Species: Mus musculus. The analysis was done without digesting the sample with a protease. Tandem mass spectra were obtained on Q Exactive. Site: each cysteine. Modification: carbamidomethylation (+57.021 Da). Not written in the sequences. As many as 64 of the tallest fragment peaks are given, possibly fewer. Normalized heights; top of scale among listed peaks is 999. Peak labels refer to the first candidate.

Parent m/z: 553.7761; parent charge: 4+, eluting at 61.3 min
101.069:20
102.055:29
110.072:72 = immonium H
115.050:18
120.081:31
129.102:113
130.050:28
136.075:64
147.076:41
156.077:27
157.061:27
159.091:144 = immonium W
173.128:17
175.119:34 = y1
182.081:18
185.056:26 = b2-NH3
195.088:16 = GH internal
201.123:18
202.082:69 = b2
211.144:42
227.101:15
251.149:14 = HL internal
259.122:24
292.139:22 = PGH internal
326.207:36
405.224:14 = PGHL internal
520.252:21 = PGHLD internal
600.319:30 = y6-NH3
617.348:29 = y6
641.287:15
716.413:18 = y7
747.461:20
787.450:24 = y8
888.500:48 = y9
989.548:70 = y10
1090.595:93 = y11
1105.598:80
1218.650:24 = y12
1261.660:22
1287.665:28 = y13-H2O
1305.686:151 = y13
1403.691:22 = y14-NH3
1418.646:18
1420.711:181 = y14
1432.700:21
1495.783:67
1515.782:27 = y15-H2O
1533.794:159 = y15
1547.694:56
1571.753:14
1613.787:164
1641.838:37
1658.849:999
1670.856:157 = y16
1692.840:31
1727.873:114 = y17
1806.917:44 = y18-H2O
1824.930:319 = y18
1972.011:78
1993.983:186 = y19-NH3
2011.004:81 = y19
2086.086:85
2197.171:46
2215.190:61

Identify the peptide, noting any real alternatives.
SNWPGHLDSQTTTAVGSAARR
Assignment confidence: almost certain, 99%

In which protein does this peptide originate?
Synemin (Synm, Q70IV5), residues 376 to 396.

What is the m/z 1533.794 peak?
The ion observed at m/z 1533.794 is y15. It represents the last 15 residues (LDSQTTTAVGSAARR), charge 1+.